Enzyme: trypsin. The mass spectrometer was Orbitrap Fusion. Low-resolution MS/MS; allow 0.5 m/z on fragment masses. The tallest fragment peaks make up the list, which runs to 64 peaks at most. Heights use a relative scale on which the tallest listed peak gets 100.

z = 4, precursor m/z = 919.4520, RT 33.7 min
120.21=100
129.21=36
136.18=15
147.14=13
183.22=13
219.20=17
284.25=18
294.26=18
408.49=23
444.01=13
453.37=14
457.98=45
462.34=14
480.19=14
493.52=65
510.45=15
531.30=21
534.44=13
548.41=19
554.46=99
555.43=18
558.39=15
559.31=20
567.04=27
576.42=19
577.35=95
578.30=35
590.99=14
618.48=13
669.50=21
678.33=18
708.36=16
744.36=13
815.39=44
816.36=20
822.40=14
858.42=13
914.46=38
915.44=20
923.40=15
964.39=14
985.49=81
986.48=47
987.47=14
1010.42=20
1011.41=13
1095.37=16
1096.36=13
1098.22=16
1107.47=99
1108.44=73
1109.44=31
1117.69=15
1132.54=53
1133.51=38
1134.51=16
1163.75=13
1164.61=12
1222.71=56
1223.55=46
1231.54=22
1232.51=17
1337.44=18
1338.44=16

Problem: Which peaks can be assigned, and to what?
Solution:
147.14,y1
294.26,y2
480.19,y3
577.35,y4
708.36,y5
822.40,y6
923.40,y7
1010.42,y8
1107.47,y9
554.46,y9^2+
1117.69,y19^2+
1222.71,y21^2+
744.36,b7
815.39,b8
914.46,b9
457.98,b9^2+
985.49,b10
493.52,b10^2+
1132.54,b11
567.04,b11^2+
1231.54,b12
1098.22,b21^2+
1163.75,b22^2+
462.34,y7^2+ or b4
559.31,b5-17 or y4-18
120.21,immonium F
578.30,y4 M+1
816.36,b8 M+1
915.44,b9 M+1
986.48,b10 M+1
1011.41,y8 M+1
1108.44,y9 M+1
1133.51,b11 M+1
1232.51,b12 M+1

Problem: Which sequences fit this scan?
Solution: KIGYNPAAVAFVPISGWHGDNMLEPSTNMPWFK (0.99)